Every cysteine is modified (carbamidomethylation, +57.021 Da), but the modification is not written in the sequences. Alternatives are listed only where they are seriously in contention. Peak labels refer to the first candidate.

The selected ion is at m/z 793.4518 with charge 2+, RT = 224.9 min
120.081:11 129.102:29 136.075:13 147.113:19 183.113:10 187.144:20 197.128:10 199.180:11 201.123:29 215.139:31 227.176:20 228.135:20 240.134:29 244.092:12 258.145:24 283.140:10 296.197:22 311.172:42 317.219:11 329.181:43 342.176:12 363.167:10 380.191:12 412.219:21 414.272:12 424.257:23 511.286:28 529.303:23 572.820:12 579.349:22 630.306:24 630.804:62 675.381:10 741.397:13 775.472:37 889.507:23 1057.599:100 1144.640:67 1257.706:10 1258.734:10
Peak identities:
y1 +K: 147.113
y3 +GI: 317.219
y5 +YV: 579.349
y7 +PV: 775.472
y8 +N: 889.507
y10 +PA: 1057.599
y11 +S: 1144.640
y11++: 572.820
y12 +L: 1257.706
b3 +AGV: 228.135
b4 +T: 329.181
b6 +LS: 529.303
y1-H2O: 129.102
b4-H2O: 311.172
b5-H2O: 424.257
b6-H2O: 511.286
internal VT-H2O: 183.113
internal TL-CO: 187.144
internal PV: 197.128
internal VT: 201.123
internal TL: 215.139
internal GVT-H2O: 240.134
internal GVT: 258.145
internal PAN: 283.140
internal PANP: 380.191
imm(Y): 136.075
Suggested sequence: AGVTLSPANPVYVGIK (99%)
Mods: none; Molecular formula: C73H120N18O21; Monoisotopic mass: 1584.8875 Da; Precursor error: +0.9 ppm; Share of listed intensity explained: 74%; Protein: Cytochrome P450 (TRIADDRAFT_22450, B3RRF2); Residues: 481-496; Residues whose order the peaks leave open: A1-V3, P7-A8, P10-V11, Y12-V13, G14-I15

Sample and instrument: The origin of the sample is Trichoplax sp. H2. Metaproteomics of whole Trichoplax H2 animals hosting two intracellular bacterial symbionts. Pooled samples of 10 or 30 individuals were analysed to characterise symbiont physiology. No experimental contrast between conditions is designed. Sample conditions: material: whole animals. Enzymatic digestion was performed using trypsin. These are HCD spectra acquired on Q Exactive.